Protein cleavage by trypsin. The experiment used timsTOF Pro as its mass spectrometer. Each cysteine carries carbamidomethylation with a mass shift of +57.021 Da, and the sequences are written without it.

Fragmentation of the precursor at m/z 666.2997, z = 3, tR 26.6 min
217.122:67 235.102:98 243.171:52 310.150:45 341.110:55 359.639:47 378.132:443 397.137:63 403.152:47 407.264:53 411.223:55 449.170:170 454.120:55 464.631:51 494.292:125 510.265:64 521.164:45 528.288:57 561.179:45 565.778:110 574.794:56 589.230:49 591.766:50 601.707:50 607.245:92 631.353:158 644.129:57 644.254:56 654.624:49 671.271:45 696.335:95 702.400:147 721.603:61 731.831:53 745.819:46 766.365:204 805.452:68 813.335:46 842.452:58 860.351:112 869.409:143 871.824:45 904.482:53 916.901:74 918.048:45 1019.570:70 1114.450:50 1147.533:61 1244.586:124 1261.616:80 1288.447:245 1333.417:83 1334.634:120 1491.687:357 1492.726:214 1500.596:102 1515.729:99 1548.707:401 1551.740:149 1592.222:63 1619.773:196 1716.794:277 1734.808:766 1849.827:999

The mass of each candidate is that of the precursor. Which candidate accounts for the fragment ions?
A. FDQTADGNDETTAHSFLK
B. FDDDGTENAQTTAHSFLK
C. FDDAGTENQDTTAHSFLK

Answer: C
Compare the matched b and y ions: 8 for A, 9 for B and 15 for C.

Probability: 99%
Marked peaks: y2-NH3 243.171 | int TAH 310.150 | b3 378.132 | y3 407.264 | b4 449.170 | y4 494.292 | y9²⁺ 510.265 | y10-NH3²⁺ 565.778 | b6-H2O 589.230 | b6 607.245 | y5 631.353 | y6 702.400 | y14-NH3²⁺ 766.365 | b16-H2O²⁺ 860.351 | y8 904.482 | b17-H2O²⁺ 916.901 | y11-NH3 1244.586 | y11 1261.616 | y13 1491.687 | y14 1548.707 | y15 1619.773 | y16-H2O 1716.794 | y16 1734.808 | y17 1849.827